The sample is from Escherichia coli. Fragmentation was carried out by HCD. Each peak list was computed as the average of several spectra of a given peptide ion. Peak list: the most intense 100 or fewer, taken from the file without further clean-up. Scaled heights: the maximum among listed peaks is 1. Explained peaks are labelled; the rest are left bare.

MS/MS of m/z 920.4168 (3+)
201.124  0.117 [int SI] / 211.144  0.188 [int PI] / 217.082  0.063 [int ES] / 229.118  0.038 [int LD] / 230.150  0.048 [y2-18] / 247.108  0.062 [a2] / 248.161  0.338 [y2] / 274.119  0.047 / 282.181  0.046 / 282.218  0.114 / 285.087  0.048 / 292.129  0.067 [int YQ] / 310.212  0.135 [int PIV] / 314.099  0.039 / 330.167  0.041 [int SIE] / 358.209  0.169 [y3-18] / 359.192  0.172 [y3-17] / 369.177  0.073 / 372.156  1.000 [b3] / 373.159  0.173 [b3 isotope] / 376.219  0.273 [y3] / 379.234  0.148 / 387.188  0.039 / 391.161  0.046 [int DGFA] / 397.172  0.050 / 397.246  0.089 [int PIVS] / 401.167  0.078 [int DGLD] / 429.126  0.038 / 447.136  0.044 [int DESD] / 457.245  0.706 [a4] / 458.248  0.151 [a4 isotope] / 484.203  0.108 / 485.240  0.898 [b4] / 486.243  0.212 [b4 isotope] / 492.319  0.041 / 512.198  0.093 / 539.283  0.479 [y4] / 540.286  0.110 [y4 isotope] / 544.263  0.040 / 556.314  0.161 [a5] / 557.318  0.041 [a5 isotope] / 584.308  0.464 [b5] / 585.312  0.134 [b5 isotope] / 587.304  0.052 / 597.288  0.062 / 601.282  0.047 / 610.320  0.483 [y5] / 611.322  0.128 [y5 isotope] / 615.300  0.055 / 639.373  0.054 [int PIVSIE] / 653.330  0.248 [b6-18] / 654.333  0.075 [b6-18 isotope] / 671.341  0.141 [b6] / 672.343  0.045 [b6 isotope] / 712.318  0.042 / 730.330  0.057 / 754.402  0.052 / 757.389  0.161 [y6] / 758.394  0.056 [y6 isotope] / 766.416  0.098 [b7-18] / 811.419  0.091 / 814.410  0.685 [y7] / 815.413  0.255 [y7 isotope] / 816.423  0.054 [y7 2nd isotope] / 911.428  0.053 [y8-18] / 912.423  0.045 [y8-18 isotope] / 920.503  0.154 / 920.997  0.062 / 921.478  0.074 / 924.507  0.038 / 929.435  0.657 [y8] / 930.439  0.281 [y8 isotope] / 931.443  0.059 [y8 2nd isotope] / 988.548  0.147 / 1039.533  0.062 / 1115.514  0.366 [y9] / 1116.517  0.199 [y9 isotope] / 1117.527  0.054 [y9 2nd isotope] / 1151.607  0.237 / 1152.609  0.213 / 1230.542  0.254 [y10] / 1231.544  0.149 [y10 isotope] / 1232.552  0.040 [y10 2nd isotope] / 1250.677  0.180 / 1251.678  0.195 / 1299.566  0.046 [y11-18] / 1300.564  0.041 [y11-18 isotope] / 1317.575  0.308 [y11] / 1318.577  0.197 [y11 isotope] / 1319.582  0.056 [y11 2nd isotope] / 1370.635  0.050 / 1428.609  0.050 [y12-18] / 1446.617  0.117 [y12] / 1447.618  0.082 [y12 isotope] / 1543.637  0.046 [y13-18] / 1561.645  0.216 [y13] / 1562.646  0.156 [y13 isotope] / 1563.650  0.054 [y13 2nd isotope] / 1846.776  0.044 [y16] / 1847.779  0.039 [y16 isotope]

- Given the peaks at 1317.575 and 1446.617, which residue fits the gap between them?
  The difference is 129.042, which corresponds to glutamate (E), residue mass 129.043.

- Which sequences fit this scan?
  Q(pyro)YPIVSIEDGLDESDWDGFAYQTK
Conf.: very high, 99%